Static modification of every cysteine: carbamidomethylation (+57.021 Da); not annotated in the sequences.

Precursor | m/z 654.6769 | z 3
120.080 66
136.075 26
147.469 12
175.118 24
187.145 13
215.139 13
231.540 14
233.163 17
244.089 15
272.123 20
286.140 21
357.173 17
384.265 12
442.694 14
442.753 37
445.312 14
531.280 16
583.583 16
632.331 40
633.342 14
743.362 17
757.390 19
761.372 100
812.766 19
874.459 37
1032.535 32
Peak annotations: y6 = 761.372, Imm-F = 120.080, y5 = 632.331, y7 = 874.459, y1 = 175.118, b3 = 286.140, internal DGV = 272.123, b4 = 357.173, y6-H2O = 743.362, y4 = 531.280, internal NE = 244.089, internal TL = 215.139
Candidate: GDIAVLFTDGVIETLNER
ID confidence: good, 90%
Mods: none
Mass error: -0.9 ppm
Explained intensity: 60%
Bond coverage: 7 of 17
Source protein: PPM-type phosphatase domain-containing protein (HMPREF9195_01936, A0AA87TEH6)
Position in protein: 480-497
Neutral mass: 1961.009 Da

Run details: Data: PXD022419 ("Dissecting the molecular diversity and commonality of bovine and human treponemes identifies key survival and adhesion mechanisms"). The sample: material: cell pellet. The enzyme used for digestion was trypsin. Source instrument: Q Exactive.